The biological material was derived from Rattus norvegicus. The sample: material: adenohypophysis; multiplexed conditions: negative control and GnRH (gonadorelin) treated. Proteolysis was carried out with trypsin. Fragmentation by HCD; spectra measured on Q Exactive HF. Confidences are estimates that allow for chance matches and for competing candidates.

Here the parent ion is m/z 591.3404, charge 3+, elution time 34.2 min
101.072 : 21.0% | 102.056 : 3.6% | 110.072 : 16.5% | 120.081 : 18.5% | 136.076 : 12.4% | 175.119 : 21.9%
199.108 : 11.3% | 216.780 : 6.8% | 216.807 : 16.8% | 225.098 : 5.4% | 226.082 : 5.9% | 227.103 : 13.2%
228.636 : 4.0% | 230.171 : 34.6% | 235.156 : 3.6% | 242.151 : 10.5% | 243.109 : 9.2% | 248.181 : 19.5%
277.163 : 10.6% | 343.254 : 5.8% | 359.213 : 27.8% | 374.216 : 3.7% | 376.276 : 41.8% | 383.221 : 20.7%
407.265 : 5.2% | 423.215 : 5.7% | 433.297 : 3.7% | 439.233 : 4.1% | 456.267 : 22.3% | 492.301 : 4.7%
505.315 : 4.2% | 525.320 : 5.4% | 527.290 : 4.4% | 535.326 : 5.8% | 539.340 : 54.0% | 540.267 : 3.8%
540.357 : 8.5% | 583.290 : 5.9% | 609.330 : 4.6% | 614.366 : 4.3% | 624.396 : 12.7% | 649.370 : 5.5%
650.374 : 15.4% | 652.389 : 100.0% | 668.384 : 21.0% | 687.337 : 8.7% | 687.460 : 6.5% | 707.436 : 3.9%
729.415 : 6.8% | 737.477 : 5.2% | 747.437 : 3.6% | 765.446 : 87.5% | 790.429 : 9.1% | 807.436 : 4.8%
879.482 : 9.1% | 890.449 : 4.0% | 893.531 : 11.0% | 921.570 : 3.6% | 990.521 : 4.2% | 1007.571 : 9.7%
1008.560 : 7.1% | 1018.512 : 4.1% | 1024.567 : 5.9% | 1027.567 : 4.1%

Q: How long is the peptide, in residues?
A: 11 residues in total.

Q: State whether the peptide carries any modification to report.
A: Yes, it carries a TMT 6/10/11-plex tag on the N-terminus and a TMT 6/10/11-plex tag on K11.

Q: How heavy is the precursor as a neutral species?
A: Taking the proton mass 1.00728 off the m/z and then multiplying by 3 gives 1770.999 Da.

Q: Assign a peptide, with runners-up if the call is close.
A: [TMT6plex]-EPPVIQNPEYK[TMT6plex]
Posterior probability: 99%

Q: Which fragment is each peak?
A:
652.389 → b4+
539.340 → y2+
376.276 → y1+
230.171 → tag ion
359.213 → b1+
456.267 → b2+
668.384 → y3+
101.072 → Q immonium
383.221 → y4++
650.374 → y3-H2O+
227.103 → int(PE)
624.396 → a4+
136.076 → Y immonium
199.108 → int(PE-CO)
893.531 → b6+
242.151 → int(IQ)
1007.571 → b7+
243.109 → int(QN)
879.482 → y5+
535.326 → int(PPVIQ)
649.370 → int(PPVIQN)
525.320 → a3+
407.265 → int(PPVI)
374.216 → y4-H2O++
102.056 → E immonium

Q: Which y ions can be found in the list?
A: y1, y2, y3, y4 and y5.